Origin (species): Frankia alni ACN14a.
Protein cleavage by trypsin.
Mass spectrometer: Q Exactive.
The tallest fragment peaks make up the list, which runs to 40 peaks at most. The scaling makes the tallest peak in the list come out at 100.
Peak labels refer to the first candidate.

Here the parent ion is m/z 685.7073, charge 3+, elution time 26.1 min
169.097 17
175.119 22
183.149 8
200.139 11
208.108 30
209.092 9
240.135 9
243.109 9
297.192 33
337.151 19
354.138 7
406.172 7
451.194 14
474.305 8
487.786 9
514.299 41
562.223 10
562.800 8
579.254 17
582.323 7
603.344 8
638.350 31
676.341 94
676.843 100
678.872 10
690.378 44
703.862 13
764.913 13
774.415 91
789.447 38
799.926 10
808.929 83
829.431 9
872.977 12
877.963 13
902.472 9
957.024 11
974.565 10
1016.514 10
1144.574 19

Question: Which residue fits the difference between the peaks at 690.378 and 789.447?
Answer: Taking the difference yields 99.069, in agreement with valine (V), residue mass 99.068.

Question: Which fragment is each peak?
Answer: y1+ = 175.119, y4+ = 474.305, y5+ = 603.344, y6+ = 690.378, y7+ = 789.447, y9+ = 974.565, y9++ = 487.786, y13++ = 703.862, y15++ = 808.929, y16++ = 872.977, y18++ = 957.024, y18+++ = 638.350, b3+ = 240.135, y15-H2O++ = 799.926, PAK internal = 297.192

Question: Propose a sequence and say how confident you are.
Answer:
1) AAPAKPLTTDDGKVSEVVTR: 0.99
Likely also present: QPQNQPYPIER, charge 2, m/z 685.35; its peaks: y4+ = 514.299, y6+ = 774.415, y7+ = 902.472, y8+ = 1016.514, y9+ = 1144.574